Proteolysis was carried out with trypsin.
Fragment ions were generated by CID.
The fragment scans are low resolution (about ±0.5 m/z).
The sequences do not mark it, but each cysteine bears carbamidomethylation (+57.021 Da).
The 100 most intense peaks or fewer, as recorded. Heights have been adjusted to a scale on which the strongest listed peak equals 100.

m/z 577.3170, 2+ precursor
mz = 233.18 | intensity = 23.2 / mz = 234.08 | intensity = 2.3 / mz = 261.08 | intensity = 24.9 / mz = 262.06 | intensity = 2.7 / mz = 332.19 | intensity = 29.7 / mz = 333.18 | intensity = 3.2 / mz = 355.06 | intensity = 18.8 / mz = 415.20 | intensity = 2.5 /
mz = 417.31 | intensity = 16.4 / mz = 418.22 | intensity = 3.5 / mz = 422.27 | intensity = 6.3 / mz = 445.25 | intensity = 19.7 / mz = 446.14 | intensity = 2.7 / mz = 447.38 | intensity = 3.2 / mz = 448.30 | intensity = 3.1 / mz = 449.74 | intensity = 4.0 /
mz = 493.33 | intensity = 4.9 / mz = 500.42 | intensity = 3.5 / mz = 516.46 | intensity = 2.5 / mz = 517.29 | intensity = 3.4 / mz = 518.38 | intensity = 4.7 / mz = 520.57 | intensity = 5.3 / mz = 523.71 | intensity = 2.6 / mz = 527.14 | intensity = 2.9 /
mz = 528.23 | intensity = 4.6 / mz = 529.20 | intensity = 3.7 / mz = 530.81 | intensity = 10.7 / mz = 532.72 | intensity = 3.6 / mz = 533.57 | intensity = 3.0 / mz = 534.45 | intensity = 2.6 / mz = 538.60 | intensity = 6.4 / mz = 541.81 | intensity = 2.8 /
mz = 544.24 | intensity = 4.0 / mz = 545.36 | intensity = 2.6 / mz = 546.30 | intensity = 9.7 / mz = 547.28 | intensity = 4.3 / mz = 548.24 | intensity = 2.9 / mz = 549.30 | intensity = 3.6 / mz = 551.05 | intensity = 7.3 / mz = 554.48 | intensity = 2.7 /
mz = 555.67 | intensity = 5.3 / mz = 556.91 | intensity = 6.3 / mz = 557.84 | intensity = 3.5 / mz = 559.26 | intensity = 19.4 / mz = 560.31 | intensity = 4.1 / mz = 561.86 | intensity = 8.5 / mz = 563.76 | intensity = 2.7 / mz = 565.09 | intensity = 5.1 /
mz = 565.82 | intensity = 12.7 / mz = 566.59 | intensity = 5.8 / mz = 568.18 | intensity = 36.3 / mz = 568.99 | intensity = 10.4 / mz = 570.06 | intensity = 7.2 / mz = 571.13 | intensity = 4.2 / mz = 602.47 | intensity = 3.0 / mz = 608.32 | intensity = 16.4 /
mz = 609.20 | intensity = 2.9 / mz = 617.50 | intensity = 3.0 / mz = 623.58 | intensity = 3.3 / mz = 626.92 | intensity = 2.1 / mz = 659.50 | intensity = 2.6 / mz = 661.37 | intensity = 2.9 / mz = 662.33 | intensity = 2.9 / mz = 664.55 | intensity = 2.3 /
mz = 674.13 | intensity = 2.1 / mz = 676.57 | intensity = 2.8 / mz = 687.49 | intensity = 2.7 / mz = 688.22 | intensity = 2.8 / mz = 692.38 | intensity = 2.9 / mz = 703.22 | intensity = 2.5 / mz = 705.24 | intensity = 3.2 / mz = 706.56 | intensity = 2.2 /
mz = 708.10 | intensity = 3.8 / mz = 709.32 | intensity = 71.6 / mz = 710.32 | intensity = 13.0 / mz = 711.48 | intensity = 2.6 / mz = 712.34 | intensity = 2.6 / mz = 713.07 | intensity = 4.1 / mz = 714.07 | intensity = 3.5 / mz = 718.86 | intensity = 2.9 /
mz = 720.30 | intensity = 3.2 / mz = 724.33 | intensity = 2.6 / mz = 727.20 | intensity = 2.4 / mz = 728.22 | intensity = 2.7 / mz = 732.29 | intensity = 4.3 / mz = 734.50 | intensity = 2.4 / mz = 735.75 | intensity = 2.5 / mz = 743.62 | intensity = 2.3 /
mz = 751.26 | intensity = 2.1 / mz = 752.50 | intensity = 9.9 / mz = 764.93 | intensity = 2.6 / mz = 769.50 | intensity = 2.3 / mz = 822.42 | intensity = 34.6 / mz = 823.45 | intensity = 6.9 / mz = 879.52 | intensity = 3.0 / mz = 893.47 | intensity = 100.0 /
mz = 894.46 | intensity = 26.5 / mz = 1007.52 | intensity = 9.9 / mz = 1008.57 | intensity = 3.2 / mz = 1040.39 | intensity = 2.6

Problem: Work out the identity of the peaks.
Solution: 422.27 y3, 493.33 y4, 608.32 y5, 709.32 y6, 355.06 y6^2+, 822.42 y7, 893.47 y8, 261.08 b2, 332.19 b3, 445.25 b4, 546.30 b5, 661.37 b6, 732.29 b7, 879.52 b8, 1007.52 b9, 233.18 a2, 417.31 a4, 568.18 precursor-H2O^2+, 446.14 b4 13C, 547.28 b5 13C, 609.20 y5 13C, 710.32 y6 13C, 823.45 y7 13C, 894.46 y8 13C, 1008.57 b9 13C

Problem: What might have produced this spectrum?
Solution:
#1 LFAITDAFQK 99%

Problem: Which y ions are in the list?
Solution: y3, y4, y5, y6, y7 and y8.

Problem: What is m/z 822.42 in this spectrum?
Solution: The ion y7 accounts for m/z 822.42: the last 7 residues (ITDAFQK), charge 1+.

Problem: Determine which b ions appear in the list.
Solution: b2, b3, b4, b5, b6, b7, b8 and b9.